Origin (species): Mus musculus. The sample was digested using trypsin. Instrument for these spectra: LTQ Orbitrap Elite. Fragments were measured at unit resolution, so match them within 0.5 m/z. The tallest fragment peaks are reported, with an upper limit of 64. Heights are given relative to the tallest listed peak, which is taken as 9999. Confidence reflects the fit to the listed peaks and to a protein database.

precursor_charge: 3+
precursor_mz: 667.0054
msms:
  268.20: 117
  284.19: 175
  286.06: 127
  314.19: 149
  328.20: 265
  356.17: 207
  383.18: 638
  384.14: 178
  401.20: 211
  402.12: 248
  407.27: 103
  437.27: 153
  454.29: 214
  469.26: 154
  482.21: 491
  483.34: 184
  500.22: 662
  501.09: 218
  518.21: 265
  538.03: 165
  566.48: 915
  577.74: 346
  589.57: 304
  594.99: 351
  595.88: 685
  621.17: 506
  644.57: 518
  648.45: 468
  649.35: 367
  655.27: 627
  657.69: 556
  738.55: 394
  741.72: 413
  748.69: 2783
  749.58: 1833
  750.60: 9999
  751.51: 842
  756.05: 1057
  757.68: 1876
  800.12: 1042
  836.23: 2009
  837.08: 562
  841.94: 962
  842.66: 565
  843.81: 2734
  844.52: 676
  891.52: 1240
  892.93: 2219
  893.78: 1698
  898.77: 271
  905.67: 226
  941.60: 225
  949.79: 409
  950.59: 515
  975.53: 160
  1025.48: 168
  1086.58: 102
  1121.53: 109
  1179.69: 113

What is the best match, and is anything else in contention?
#1 VDVSVPDVDVHGPDWNLK[Label:13C(6)15N(2)] 99%

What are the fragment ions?
594.99 (y10++); 644.57 (y11++); 750.60 (y13++); 800.12 (y14++); 843.81 (y15++); 892.93 (y16++); 950.59 (y17++); 401.20 (b4+); 500.22 (b5+); 1025.48 (b10+); 383.18 (b4-H2O+); 482.21 (b5-H2O+); 384.14 (b4-H2O+ M+1); 483.34 (b5-H2O+ M+1); 501.09 (b5+ M+1)

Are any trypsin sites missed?
There are none.